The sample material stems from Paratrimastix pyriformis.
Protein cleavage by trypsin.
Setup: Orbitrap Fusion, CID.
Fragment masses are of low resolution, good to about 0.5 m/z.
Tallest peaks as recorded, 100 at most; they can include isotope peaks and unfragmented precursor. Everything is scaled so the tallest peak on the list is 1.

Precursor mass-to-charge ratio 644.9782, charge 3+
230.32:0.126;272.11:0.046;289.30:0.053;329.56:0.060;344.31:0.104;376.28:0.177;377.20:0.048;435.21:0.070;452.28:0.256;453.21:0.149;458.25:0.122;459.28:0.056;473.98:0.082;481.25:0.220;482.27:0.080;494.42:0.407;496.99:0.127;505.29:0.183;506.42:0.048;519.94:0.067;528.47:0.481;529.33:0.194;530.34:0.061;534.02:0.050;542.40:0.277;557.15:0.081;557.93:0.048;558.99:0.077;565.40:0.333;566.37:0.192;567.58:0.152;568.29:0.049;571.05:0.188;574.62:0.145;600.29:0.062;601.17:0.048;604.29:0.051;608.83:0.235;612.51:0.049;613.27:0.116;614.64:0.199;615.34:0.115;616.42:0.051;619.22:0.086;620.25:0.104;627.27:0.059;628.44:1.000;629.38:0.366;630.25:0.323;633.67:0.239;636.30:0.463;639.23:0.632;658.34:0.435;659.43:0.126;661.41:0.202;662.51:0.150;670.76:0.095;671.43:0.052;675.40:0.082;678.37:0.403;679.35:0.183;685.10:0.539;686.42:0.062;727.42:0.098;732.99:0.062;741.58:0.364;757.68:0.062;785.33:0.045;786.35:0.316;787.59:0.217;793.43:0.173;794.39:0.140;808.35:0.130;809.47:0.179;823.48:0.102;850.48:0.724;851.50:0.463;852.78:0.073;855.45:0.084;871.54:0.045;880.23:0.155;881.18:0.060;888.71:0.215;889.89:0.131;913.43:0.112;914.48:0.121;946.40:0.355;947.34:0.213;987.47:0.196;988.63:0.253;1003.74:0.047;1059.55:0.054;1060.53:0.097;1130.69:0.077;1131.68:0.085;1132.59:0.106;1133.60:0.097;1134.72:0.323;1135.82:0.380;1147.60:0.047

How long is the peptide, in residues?
The peptide is 14 residues long.

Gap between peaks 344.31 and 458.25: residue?
The step is 113.94; asparagine (N) has residue mass 114.04 and matches it.

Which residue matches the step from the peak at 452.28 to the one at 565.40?
Spacing 113.12 -> leucine or isoleucine (L/I), residue mass 113.08.

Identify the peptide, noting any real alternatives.
1. [+229.1629]-NNAEQC[+57.0215]HGDLLYNR | 99%

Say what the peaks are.
272.11 (y2-NH3); 289.30 (y2); 344.31 (b1); 435.21 (y3-NH3); 452.28 (y3); 458.25 (b2); 494.42 (y8(2+)); 542.40 (b7(2+)); 565.40 (y4); 571.05 (b8(2+)); 619.22 (b9-H2O(2+)); 628.44 (b9(2+)); 639.23 (precursor-H2O(3+)); 658.34 (b4); 659.43 (b4 13C); 661.41 (y5-NH3); 678.37 (y5); 679.35 (y5 13C); 685.10 (b10(2+)); 741.58 (b11(2+)); 786.35 (b5); 793.43 (y6); 850.48 (y7); 851.50 (y7 13C); 880.23 (b13(2+)); 946.40 (b6); 947.34 (b6 13C); 987.47 (y8); 1147.60 (y9)